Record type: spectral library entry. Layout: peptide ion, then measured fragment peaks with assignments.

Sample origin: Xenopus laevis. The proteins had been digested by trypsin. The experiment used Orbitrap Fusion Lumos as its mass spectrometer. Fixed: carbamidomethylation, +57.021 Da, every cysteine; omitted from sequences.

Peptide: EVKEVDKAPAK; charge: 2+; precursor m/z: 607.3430
101.107;1 (Imm-K)
102.055;1 (a1)
129.102;100 (y1-H2O)
130.086;7 (y1-NH3)
141.102;2 (int(AP-CO))
147.113;24 (y1)
149.045;1
167.055;9
169.097;5 (int(AP))
178.319;1
183.113;7
187.108;4
195.113;1
200.139;2 (y2-H2O)
201.123;32 (a2)
211.108;5 (b2-H2O)
212.139;1
218.150;8 (y2)
221.085;2
225.043;14
227.023;1
228.171;4 (int(VK))
229.118;7 (b2)
239.095;24
240.134;5 (int(APA))
250.988;2
258.145;2 (int(KE))
272.970;2
294.953;4
295.103;4
297.192;6 (y3-H2O)
299.062;7
313.115;2
315.203;51 (y3)
339.203;5 (b3-H2O)
340.930;1
355.070;2
357.214;5 (b3)
359.029;3
368.229;2 (y4-H2O)
369.123;1
375.957;3
385.209;1
386.240;13 (y4)
414.233;1 (int(VDKA))
440.251;2
450.235;3
464.958;8
468.246;10 (b4-H2O)
472.240;4 (int(KEVD))
473.956;1
484.282;2 (y9-H2O²⁺)
484.777;2 (y9-NH3²⁺)
486.256;6 (b4)
493.288;14 (y9²⁺)
514.335;13 (y5)
525.271;4
534.292;1 (b10²⁺)
539.318;1
542.822;5 (y10²⁺)
543.281;3
563.895;2
565.937;2
567.315;3 (b5-H2O)
585.325;2 (b5)
589.333;2
589.930;2
598.338;28 (p-H2O²⁺)
598.927;2
600.335;1
611.350;1 (y6-H2O)
629.362;9 (y6)
653.365;1
671.372;3
682.341;3 (b6-H2O)
700.352;3 (b6)
728.430;12 (y7)
810.433;1 (b7-H2O)
828.443;1 (b7)
839.461;3 (y8-H2O)
857.472;14 (y8)
863.464;2
881.474;6 (b8-H2O)
899.484;4 (b8)
985.566;7 (y9)
1049.551;2
1067.568;2 (b10)
Chance of being right: 99%

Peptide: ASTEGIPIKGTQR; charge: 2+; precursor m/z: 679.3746
101.071;2 (Imm-Q)
107.966;9
112.307;2
112.667;2
129.102;7
133.983;3
147.112;4
148.545;2
158.964;12
168.954;5
172.883;10
175.118;7 (y1)
178.324;4
178.331;2
183.149;4
200.103;4
231.097;4 (int(TE))
240.098;4
242.113;9 (b3-H2O)
260.947;4
263.998;5
272.970;7
278.628;3
288.120;6 (int(TEG))
294.952;40
382.417;3
400.244;12 (y7²⁺)
410.167;11
428.181;4 (b5-H2O)
441.220;3
446.188;10 (b5)
461.247;10 (y4)
471.291;5
476.164;3
523.252;4
531.277;9 (a6)
541.266;5 (b6-H2O)
559.275;5 (b6)
589.343;6 (y5)
600.337;8 (y11²⁺)
643.850;5 (y12²⁺)
655.381;4
669.820;7
783.863;4
799.477;100 (y7)
904.741;3
908.444;9
912.550;5 (y8)
969.587;8 (y9)
1098.617;4 (y10)
Chance of being right: 99%

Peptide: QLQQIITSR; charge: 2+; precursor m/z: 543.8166
101.071;24 (a1)
126.899;4
128.107;22
149.960;6
161.450;5
175.119;12 (y1)
178.321;18
196.144;19
197.128;31 (int(IT-H2O))
199.181;6
214.155;35 (a2)
215.138;11 (int(IT))
224.139;22 (b2-H2O)
225.123;32 (b2-NH3)
240.096;8
242.150;27 (b2)
243.133;6
262.151;6 (y2)
273.283;5
278.957;6
325.188;7
353.182;31 (b3-NH3)
363.199;52 (y3)
370.208;18 (b3)
414.245;7 (y7-H2O²⁺)
414.741;8
418.624;7
423.565;7
476.281;59 (y4)
481.241;23 (b4-NH3)
526.293;8
526.795;10
534.812;100 (p-H2O²⁺)
589.368;43 (y5)
661.362;13
700.390;10 (y6-NH3)
717.427;44 (y6)
758.415;30
828.463;9 (y7-NH3)
845.475;75 (y7)
932.484;10
Chance of being right: 99%

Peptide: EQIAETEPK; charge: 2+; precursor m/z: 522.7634
102.049;1
102.055;12 (a1)
120.080;4
126.690;1
129.066;29
129.102;5 (y1-H2O)
129.112;2
130.086;1 (y1-NH3)
147.076;17
147.113;5 (y1)
149.044;3
157.133;4 (int(IA-CO))
167.055;14
167.081;2
168.056;6
169.052;6
185.128;7 (int(IA))
195.076;7
197.129;3
201.087;7 (int(AE))
212.103;14
213.087;3 (int(ET-H2O))
214.156;2
223.070;7
224.066;2
225.062;2
226.155;8 (y2-H2O)
230.113;4 (a2)
231.097;3 (int(ET))
239.095;2
240.098;74 (b2-H2O)
241.083;9 (b2-NH3)
241.105;3
244.166;85 (y2)
258.109;39 (b2)
261.605;2
272.970;35
283.826;1
284.125;2 (int(AET-H2O))
299.062;15
300.062;19
301.060;31
302.134;2 (int(AET))
303.058;5
308.160;8
314.171;3 (int(IAE))
325.187;23
336.156;7
342.130;2
345.980;3
346.974;4
348.971;2
353.182;32 (b3-H2O)
355.197;12 (y3-H2O)
360.029;2
361.026;5
363.024;2
369.667;2
371.193;3 (b3)
373.209;4 (y3)
394.215;5 (y7²⁺)
397.209;3
413.168;2
415.220;2 (int(IAET))
417.034;5
418.036;9
419.033;5
424.219;8 (b4-H2O)
431.175;3 (int(AETE))
449.238;5 (y8-H2O²⁺)
449.732;1 (y8-NH3²⁺)
474.257;32 (y4)
491.691;2
495.941;3
526.250;4
544.265;4
553.254;2
585.289;9 (y5-H2O)
603.298;38 (y5)
638.319;3
654.312;2 (b6-H2O)
656.323;4 (y6-H2O)
674.336;100 (y6)
732.012;2
769.397;2
787.421;60 (y7)
787.586;3
898.451;4 (y8-NH3)
Chance of being right: 99%